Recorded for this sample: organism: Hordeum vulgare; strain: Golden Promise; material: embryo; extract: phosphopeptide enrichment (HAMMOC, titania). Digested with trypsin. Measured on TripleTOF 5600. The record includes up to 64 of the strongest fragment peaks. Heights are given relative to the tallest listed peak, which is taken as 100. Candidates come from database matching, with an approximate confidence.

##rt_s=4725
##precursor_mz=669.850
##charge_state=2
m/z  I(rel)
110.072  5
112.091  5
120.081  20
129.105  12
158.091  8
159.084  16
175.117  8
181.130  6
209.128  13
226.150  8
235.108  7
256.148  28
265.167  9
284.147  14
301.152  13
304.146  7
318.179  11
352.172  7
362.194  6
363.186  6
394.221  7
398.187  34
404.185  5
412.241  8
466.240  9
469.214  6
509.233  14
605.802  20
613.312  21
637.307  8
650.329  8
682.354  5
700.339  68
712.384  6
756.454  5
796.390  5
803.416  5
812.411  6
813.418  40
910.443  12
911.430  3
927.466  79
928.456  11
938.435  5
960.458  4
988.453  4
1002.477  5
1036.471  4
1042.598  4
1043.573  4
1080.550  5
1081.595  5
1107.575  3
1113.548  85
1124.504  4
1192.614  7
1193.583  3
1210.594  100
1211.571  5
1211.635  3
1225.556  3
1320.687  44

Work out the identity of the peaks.
y1 +R 175.12; y4 +SFG 466.24; y5 +F 613.31; y6 +S 700.34; y7 +L 813.42; y8 +N 927.47; y9 +W 1113.55; y10 +P 1210.59; y10²⁺ 605.80; b3 +KPW 412.24; b9 1107.58; y1-NH3 158.09; y7-NH3 796.39; y8-NH3 910.44; y10-NH3 1193.58; b2-NH3 209.13; b3-H2O 394.22; internal SF 235.11; imm F 120.08

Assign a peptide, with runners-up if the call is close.
KPWNLSFSFGR, almost certain, 99%